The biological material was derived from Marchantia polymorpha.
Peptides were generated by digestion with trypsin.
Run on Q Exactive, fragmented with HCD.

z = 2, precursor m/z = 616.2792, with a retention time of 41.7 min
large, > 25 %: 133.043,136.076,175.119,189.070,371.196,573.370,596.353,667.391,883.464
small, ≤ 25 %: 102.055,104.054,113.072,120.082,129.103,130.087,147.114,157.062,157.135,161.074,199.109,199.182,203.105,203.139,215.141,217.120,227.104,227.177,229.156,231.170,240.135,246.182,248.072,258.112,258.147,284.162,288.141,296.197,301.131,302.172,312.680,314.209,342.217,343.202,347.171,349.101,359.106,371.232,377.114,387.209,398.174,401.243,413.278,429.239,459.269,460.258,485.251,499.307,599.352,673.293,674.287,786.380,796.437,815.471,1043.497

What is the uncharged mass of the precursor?
In daltons, 1230.544, from (m/z − 1.00728) × 2.

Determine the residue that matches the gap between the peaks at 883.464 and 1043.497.
Taking the difference yields 160.033, in agreement with cysteine (C) with carbamidomethylation, residue mass 160.031.

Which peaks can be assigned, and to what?
y1 (175.119), y5 (596.353), y6 (667.391), y7 (796.437), y8 (883.464), y9 (1043.497), b2 (189.070), b3 (349.101), a2 (161.074), internal-C[+57.0215]SE-H2O (359.106), internal-C[+57.0215]SE (377.114), Imm-E (102.055), Imm-M (104.054), Imm-C(cam) (133.043)

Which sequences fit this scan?
GMC[+57.0215]SEAPPNLR
Confidence: 0.99